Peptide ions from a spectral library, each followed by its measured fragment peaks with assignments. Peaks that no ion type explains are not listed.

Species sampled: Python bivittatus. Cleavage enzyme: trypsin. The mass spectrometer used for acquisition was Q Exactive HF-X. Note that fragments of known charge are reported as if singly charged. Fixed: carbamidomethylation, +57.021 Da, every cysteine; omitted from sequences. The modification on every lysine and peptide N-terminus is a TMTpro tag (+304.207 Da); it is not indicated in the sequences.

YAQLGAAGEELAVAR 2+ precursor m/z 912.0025
158.0924 9 y1-NH3
175.1190 57 y1
246.1562 11 y2
305.2143 54 tag ion
440.2828 45 a1
468.2777 100 b1
511.3188 8 a2
529.3458 51 y5
539.3151 49 b2
639.3772 15 a3
658.3877 38 y6
667.3732 72 b3
780.4585 35 b4
837.4800 22 b5
844.4529 10 y8
908.5157 32 b6
915.4890 26 y9
979.5539 11 b7
980.5586 13 b7 13C
986.5224 8 y10
1036.5707 15 b8
1043.5476 96 y11
1165.6121 13 b9
1267.6646 19 y13-NH3
1407.7379 8 b11
Confidence in the match: 0.99

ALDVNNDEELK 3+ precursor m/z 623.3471
214.1186 3 int(VN)
217.0819 2 int(DE-CO)
229.0930 5 int(NN)
230.0771 6 int(ND)
241.0818 4 int(EE-H2O)
245.0767 5 int(DE)
259.0927 3 int(EE)
305.2143 12 tag ion
344.1198 5 int(NND)
348.2565 5 a1
359.1195 2 int(NDE)
374.1197 2 int(DEE)
376.2514 29 b1
451.3199 78 y1
461.3394 2 a2
489.3355 20 b2
564.4041 47 y2
604.3627 100 b3
675.4363 11 y3-H2O
693.4466 17 y3
703.4308 37 b4
789.4783 2 a5
799.4617 2 b5-H2O
804.4783 4 y4-H2O
817.4738 20 b5
822.4893 7 y4
1029.5159 11 b7-NH3
1046.5431 10 b7
1158.5581 3 b8-NH3
Confidence in the match: 0.99

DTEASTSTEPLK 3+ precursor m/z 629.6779
161.0921 3 int(ST-CO)
171.0764 12 int(ST-H2O)
183.1492 13 int(PL-CO)
189.0870 3 int(ST)
211.1440 3 int(PL)
231.0976 2 int(TE)
305.2143 10 tag ion
420.2412 8 b1
451.3202 54 y1
521.2886 8 b2
564.4042 25 y2
622.3364 3 a3
632.3202 5 b3-H2O
650.3319 42 b3
661.4570 100 y3
693.3740 3 a4
721.3690 46 b4
772.4891 4 y4-H2O
780.4061 3 a5
790.3906 32 b5-H2O
790.5008 3 y4
808.4008 24 b5
891.4374 7 b6-H2O
909.4483 6 b6
1079.5156 5 b8-H2O
1226.5697 4 b9
Confidence in the match: 0.99

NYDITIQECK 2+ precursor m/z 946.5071
305.2142 52 tag ion
419.2572 37 b1
451.3199 59 y1
554.3253 11 a2
582.3210 13 b2
611.3505 38 y2
697.3472 100 b3
740.3929 32 y3
782.4371 10 a4
810.4313 40 b4
851.4207 15 y4-NH3
868.4511 44 y4
893.4681 17 b5-H2O
911.4787 49 b5
981.5372 20 y5
1006.5521 19 b6-H2O
1024.5642 29 b6
1082.5833 36 y6
1152.6237 19 b7
1195.6669 21 y7
1281.6653 16 b8
1310.6926 16 y8
1473.7577 26 y9
Confidence in the match: 0.99